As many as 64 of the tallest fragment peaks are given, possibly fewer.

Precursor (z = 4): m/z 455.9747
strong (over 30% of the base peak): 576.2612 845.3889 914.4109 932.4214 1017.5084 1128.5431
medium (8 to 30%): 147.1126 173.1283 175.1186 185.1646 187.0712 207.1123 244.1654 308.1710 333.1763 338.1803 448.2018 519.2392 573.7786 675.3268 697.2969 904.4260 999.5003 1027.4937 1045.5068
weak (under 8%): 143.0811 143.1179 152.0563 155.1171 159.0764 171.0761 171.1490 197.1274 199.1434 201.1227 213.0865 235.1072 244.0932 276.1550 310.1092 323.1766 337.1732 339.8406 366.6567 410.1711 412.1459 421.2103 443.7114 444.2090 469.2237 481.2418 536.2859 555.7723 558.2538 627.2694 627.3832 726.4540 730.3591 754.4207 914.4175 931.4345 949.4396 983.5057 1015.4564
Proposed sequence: LH[Carbamidomethyl]DLHGDSITVGADGEK (prob. 50%); else [Carbamidomethyl]-LHDLHGDSITVGADGEK (prob. 25%)
Positional isomers that this scan does not fully resolve.
What each peak is for the first candidate:
y(1): 147.1126
y(2): 276.1550
y(3): 333.1763
y(4): 448.2018
y(5): 519.2392
y(6): 576.2612
y(7): 675.3268
b(2): 308.1710
b(4): 536.2859
b(5)^2: 337.1732
b(6): 730.3591
b(7): 845.3889
b(8): 932.4214
b(9): 1045.5068
b(10)^2: 573.7786
y(6)-H2O: 558.2538
b(8)-H2O: 914.4109
b(9)-H2O: 1027.4937
b(10)-H2O: 1128.5431
a(8): 904.4260
a(9): 1017.5084
int(AD-CO): 159.0764
int(SI-CO): 173.1283
int(AD): 187.0712
int(SI): 201.1227
int(GAD): 244.0932

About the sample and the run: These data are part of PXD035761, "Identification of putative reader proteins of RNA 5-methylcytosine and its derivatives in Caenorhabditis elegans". Sample: Caenorhabditis elegans. Recorded for this sample: material: whole worm lysate, RNA bait pulldown; time: gravid adult; medium: NGM plates with E. coli HB101. Enzyme: trypsin. Tandem mass spectra were obtained on Q Exactive. Where isotope peaks gave a fragment's charge, it was converted to its singly charged m/z.